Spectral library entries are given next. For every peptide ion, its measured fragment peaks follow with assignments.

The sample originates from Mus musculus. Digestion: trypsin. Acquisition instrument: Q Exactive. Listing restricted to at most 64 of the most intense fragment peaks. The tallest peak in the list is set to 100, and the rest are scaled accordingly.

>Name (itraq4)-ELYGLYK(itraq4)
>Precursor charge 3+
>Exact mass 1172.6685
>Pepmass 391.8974
[104.0530, 5],
[110.0710, 8],
[119.0490, 4],
[120.0810, 30],
[133.0430, 2],
[136.0760, 57] = immonium Y,
[143.1180, 3],
[144.1060, 2],
[145.1080, 44] = intact tag,
[145.1140, 6],
[149.0230, 63],
[150.0580, 4],
[158.0920, 4],
[167.0340, 4],
[175.1190, 10],
[178.2120, 2],
[188.1510, 2],
[191.1180, 2],
[204.0800, 2],
[206.1000, 4],
[207.1130, 7],
[207.1380, 4],
[216.1820, 7],
[219.1130, 2],
[228.1830, 7],
[229.1300, 2],
[231.1580, 5],
[244.1770, 11],
[246.1570, 10] = a1,
[246.1930, 5],
[248.1600, 3],
[251.1210, 6],
[259.1520, 15],
[260.1360, 4],
[274.1520, 27] = b1,
[276.1790, 2],
[278.1740, 4],
[279.1160, 2],
[288.1340, 3],
[289.2110, 2],
[290.2120, 3],
[291.2150, 100] = y1,
[301.1990, 8],
[306.1440, 2],
[320.2220, 3],
[321.1550, 2],
[330.2620, 9],
[345.2250, 2],
[347.2350, 2],
[348.2360, 20],
[359.2420, 4] = a2,
[374.2520, 14],
[378.2480, 2],
[387.2360, 19] = b2,
[414.2490, 3],
[432.2580, 3],
[452.2740, 2],
[454.2780, 34] = y2,
[458.2730, 2],
[493.3100, 3],
[503.2950, 10],
[522.3050, 7] = a3,
[550.3000, 7] = b3,
[607.3220, 15] = b4
Confidence in the match: almost certain